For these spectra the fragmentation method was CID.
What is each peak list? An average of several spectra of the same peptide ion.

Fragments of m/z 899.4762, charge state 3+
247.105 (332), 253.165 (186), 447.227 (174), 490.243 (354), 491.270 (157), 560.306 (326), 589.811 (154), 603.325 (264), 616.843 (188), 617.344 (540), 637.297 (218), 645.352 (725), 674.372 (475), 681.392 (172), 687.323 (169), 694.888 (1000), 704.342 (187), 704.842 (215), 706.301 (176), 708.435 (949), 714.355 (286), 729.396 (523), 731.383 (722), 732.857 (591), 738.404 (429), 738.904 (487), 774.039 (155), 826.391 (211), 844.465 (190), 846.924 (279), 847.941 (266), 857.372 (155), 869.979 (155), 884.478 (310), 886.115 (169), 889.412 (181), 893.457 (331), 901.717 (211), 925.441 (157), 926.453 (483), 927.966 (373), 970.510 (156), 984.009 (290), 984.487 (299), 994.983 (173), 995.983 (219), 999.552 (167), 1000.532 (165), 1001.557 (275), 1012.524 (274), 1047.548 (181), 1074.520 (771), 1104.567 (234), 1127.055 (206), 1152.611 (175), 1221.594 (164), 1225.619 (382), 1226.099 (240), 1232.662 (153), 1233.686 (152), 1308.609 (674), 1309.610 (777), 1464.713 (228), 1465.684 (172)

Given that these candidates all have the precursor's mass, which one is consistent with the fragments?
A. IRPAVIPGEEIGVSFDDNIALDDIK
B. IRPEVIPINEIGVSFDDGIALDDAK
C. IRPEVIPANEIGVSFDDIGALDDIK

C
Per candidate, the matched b and y ions number 8 for A, 2 for B and 20 for C.

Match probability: 99%
Peak annotations: b2-NH3 (253.165), y4 (490.243), b10²⁺ (560.306), y5 (603.325), b11²⁺ (616.843), b12²⁺ (645.352), y6 (674.372), b13²⁺ (694.888), y13²⁺ (704.342), y13²⁺ M+1 (704.842), b6 (708.435), y7-NH3 (714.355), b14-H2O²⁺ (729.396), y7 (731.383), y14²⁺ (732.857), b14²⁺ (738.404), b14²⁺ M+1 (738.904), y8 (844.465), parent-H2O³⁺ (893.457), y19²⁺ (994.983), b20²⁺ (1047.548), y10 (1074.520), y11 (1221.594), b11 (1232.662), y12 (1308.609), y12 M+1 (1309.610), y14 (1464.713)